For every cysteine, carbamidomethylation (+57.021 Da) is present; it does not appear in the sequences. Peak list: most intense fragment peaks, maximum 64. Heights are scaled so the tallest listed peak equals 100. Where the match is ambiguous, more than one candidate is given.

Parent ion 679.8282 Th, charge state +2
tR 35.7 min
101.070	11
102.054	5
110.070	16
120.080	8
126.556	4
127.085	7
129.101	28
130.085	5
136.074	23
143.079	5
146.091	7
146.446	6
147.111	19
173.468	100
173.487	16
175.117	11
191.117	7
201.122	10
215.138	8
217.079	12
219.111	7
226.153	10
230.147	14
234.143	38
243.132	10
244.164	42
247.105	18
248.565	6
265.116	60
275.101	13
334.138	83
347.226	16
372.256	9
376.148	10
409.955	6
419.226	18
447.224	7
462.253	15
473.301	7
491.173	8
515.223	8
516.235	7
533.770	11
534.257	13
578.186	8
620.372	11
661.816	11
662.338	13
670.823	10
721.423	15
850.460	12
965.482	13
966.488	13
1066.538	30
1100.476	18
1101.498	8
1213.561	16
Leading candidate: EYTDETFTKPK (confidence 0.99)
Mods: none
Calculated monoisotopic mass: 1357.6402 Da
Explained intensity: 39%
Backbone bonds with an ion: 9 of 10
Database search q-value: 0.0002
Observed mass: 1357.642 Da
Residues the ladder does not order: E1-Y2
What each peak is:
147.111  y1
244.164  y2
372.256  y3
473.301  y4
620.372  y5
721.423  y6
850.460  y7
965.482  y8
1066.538  y9
533.770  y9^2
129.101  y1-H2O
130.085  y1-NH3
226.153  y2-H2O
275.101  b2-H2O
376.148  b3-H2O
491.173  b4-H2O
102.054  a1
265.116  a2
670.823  precursor-H2O^2
120.080  immonium F
136.074  immonium Y
966.488  y8 isotope

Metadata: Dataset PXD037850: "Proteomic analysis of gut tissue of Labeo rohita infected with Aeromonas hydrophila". Sample species: Labeo rohita. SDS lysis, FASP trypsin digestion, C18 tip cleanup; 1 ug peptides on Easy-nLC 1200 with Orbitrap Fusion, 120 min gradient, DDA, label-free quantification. Recorded for this sample: material: intestine tissue; treatment: vehicle (PBS injection); time: 48 hours post infection. The sample was digested using trypsin. Data were collected with HCD fragmentation on Orbitrap Fusion.